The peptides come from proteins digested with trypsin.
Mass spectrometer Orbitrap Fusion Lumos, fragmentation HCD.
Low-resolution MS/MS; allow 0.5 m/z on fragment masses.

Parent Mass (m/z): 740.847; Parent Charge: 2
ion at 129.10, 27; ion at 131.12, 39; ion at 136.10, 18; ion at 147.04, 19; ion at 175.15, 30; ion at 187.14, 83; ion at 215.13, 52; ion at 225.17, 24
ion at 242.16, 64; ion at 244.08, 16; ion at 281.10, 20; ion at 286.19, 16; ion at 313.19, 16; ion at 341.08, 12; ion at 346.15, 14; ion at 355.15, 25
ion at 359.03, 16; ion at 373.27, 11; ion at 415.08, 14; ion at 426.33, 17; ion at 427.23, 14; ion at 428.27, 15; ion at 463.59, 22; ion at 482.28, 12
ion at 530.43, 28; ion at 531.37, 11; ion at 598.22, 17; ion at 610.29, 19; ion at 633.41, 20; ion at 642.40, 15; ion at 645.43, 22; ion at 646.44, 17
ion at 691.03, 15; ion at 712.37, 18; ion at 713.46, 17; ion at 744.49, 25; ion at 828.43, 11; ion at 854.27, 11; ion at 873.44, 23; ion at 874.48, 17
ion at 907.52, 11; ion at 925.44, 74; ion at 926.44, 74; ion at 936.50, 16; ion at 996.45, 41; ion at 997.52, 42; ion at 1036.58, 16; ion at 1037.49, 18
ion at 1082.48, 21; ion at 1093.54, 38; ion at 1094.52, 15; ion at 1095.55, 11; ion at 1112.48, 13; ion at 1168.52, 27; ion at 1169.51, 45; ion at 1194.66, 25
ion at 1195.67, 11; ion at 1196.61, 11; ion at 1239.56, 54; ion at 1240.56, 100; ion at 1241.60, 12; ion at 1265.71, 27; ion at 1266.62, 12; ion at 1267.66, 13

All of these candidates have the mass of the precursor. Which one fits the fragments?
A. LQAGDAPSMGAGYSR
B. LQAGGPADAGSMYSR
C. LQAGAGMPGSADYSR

A

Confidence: 0.99
Peak labels: 175.15 [y(1)], 482.28 [y(4)], 610.29 [y(6)], 828.43 [y(8)], 925.44 [y(9)], 996.45 [y(10)], 1168.52 [y(12)], 1239.56 [y(13)], 242.16 [b(2)], 313.19 [b(3)], 225.17 [b(2)-17], 712.37 [a(8)], 136.10 [imm Y]